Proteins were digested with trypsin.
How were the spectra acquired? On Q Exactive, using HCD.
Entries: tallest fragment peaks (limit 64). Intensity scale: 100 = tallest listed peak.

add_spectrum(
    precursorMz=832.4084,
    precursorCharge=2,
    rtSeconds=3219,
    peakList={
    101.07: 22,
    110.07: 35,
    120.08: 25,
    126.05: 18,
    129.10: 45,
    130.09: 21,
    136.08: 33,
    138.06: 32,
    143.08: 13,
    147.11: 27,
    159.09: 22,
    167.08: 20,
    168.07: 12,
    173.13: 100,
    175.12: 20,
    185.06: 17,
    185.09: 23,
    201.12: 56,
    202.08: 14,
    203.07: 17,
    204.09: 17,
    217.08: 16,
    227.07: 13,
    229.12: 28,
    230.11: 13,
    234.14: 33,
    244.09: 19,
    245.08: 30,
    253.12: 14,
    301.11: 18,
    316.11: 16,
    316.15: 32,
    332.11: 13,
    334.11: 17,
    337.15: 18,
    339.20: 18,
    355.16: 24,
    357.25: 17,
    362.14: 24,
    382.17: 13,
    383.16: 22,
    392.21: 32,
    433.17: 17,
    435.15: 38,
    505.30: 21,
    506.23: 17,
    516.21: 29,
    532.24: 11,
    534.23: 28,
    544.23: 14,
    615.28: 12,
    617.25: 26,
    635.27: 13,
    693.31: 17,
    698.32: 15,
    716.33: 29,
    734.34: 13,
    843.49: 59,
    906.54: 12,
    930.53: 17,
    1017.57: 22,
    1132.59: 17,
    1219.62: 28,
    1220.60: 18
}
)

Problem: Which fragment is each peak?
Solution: a2 (173.13) | y8 (843.49) | b2 (201.12) | y1-H2O (129.10) | y2 (234.14) | b3 (316.15) | y4 (392.21) | y12 (1219.62) | y1 (147.11) | imm Q (101.07) | y5 (505.30) | y1-NH3 (130.09) | internal PLQ (339.20) | y11 (1132.59) | y9 (930.53) | internal DES (332.11)

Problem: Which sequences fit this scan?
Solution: SLDESDSSPLQLSASK [99%]

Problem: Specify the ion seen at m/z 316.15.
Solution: Ion b3 is the peak at m/z 316.15: the first 3 residues (SLD), charge 1+.

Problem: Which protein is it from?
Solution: Inner nuclear membrane protein Man1 (MAN1, Q7JRE4), residues 106 to 121.